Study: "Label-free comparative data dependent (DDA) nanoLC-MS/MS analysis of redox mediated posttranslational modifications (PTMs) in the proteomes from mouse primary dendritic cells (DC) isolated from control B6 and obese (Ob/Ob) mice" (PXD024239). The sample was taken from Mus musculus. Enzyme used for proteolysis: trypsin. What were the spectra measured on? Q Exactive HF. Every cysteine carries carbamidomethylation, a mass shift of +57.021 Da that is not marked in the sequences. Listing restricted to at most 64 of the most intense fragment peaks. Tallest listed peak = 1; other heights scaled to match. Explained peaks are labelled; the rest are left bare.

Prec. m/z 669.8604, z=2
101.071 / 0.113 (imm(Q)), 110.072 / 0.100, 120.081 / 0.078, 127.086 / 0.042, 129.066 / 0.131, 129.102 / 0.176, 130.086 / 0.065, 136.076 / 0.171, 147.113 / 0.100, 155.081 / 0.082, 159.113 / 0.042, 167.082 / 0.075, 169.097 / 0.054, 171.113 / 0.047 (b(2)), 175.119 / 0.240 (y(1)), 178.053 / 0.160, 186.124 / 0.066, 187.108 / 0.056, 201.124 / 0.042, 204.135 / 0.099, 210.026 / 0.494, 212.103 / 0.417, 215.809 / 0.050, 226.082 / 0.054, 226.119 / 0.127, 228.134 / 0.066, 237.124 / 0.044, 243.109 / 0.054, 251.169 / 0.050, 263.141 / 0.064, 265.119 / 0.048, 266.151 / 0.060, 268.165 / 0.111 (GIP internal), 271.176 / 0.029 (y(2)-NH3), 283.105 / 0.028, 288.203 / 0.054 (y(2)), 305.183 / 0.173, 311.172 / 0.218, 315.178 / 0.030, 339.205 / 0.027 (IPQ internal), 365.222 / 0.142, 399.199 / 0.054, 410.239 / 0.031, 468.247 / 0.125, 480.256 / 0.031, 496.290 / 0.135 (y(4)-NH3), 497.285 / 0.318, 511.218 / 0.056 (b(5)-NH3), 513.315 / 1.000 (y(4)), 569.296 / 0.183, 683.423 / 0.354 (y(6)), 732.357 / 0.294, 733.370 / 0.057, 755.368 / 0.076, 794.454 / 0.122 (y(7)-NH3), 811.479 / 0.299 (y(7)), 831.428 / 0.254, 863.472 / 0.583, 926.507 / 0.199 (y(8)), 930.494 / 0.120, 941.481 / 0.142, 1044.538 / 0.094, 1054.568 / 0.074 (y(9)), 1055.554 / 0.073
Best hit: LGNQDQGIPQLR [0.99]
PTMs: none | Molecular formula: C56H95N19O19 | Monoisotopic mass: 1337.7052 Da | Precursor mass error: +0.8 ppm | Share of listed intensity explained: 32% | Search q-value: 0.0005 | Protein: GTPase IMAP family member 4 (Gimap4, Q99JY3) | Protein's organism: Mus musculus | Observed mass: 1337.706 Da | Order not shown by the fragments: L1-G2, G7-I8, P9-Q10